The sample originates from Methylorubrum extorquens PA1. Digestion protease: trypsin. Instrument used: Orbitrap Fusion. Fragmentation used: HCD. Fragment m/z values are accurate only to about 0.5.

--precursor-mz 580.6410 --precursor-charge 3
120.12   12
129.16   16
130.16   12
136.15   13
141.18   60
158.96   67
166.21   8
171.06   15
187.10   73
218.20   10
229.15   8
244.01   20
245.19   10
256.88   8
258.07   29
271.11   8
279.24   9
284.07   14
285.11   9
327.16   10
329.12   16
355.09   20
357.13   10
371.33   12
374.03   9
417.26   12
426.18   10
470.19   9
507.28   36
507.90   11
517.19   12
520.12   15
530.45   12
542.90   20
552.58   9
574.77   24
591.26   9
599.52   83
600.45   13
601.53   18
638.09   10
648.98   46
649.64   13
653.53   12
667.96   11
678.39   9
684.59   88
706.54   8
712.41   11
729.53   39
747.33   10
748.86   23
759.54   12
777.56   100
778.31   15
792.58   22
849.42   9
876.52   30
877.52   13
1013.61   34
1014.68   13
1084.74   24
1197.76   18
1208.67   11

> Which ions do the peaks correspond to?
218.20 y2 | 417.26 y4 | 530.45 y5 | 601.53 y6 | 729.53 y7 | 876.52 y8 | 1013.61 y9 | 507.28 y9²⁺ | 1084.74 y10 | 542.90 y10²⁺ | 1197.76 y11 | 599.52 y11²⁺ | 648.98 y12²⁺ | 684.59 y13²⁺ | 748.86 y14²⁺ | 777.56 y15²⁺ | 187.10 b2 | 129.16 y1-H2O | 256.88 y5-H2O²⁺ | 712.41 y7-NH3 | 426.18 b5-H2O | 653.53 b13-H2O²⁺ | 574.77 prec-H2O³⁺ | 120.12 imm. F | 877.52 y8+i | 1014.68 y9+i

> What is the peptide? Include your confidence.
GEGEAVLAHFQALAQAK
Assignment confidence: confident, 99%

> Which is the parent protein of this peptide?
Phasin family protein (KEC54_12570, A0AAX3WL84), residues 193 to 209; it is shared, with other genes numbering 2.

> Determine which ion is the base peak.
Ion y15²⁺ is the peak at m/z 777.56: the last 15 residues (GEAVLAHFQALAQAK), charge 2+.